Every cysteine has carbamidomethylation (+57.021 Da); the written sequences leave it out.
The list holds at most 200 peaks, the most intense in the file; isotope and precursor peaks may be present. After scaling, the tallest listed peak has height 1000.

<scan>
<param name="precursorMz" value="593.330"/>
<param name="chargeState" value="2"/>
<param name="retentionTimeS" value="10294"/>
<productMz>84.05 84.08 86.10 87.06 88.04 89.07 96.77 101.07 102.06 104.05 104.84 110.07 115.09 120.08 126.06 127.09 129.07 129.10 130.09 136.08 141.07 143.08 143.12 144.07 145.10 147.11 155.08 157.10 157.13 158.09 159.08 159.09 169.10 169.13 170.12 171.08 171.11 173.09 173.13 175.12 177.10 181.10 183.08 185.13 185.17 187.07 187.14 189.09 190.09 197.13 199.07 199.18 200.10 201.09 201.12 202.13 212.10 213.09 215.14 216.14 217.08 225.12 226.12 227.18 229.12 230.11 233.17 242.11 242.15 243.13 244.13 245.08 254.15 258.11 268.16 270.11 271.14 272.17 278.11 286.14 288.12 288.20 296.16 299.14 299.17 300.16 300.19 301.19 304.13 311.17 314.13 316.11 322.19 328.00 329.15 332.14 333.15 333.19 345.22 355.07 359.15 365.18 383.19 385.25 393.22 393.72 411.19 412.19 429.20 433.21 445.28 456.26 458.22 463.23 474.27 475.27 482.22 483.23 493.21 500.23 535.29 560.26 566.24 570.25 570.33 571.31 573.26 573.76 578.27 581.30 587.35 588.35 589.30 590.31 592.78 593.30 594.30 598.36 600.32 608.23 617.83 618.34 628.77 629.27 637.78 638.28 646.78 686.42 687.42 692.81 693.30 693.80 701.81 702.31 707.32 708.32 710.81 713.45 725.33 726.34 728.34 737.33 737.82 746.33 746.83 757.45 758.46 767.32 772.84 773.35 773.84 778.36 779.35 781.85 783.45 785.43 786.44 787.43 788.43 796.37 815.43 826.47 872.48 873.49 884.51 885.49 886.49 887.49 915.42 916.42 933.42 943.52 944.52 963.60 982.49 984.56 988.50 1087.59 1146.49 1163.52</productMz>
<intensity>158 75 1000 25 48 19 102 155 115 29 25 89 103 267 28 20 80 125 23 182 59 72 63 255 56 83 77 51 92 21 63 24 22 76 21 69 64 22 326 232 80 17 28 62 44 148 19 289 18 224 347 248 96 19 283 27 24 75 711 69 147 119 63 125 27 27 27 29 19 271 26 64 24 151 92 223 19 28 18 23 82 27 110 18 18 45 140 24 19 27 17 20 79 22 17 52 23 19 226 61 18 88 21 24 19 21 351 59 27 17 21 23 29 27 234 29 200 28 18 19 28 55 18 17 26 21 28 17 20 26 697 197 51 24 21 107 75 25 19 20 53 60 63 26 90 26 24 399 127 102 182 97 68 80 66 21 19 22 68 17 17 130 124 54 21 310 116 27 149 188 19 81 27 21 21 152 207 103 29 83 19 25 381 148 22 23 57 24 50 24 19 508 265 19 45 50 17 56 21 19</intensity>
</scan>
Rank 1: ELADAVLEGLR (0.99)
PTMs: none | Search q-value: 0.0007
Identified fragments:
- immonium E-H2O, 84.05
- immonium L/I, 86.10
- immonium D, 88.04
- a1, 102.06
- internal AV-CO, 143.12
- internal LA-CO, 157.13
- y1-NH3, 158.09
- internal AD-CO, 159.08
- internal AV, 171.11
- y1, 175.12
- internal LA, 185.13
- internal AD, 187.07
- a2, 215.14
- a2 iso1, 216.14
- b2-H2O, 225.12
- b2, 243.13
- b2 iso1, 244.13
- internal ADA, 258.11
- internal DAV, 286.14
- y2, 288.20
- b3-H2O, 296.16
- internal LAD, 300.16
- y3, 345.22
- b4-H2O, 411.19
- b4-H2O iso1, 412.19
- b4, 429.20
- y4-H2O, 456.26
- y4, 474.27
- y4 iso1, 475.27
- b5-H2O, 482.22
- b5-H2O iso1, 483.23
- b5, 500.23
- y5-NH3, 570.33
- b6-H2O, 581.30
- y5, 587.35
- y5 iso1, 588.35
- y6, 686.42
- y6 iso1, 687.42
- y7, 757.45
- y7 iso1, 758.46
- y8, 872.48
- y8 iso1, 873.49
- y9, 943.52
- y9 iso1, 944.52

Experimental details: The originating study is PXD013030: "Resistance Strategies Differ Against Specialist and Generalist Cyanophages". The sample: organism: Synechococcus; treatment: cyanophage infection. Protease: trypsin. Fragmentation: HCD; instrument: Q Exactive.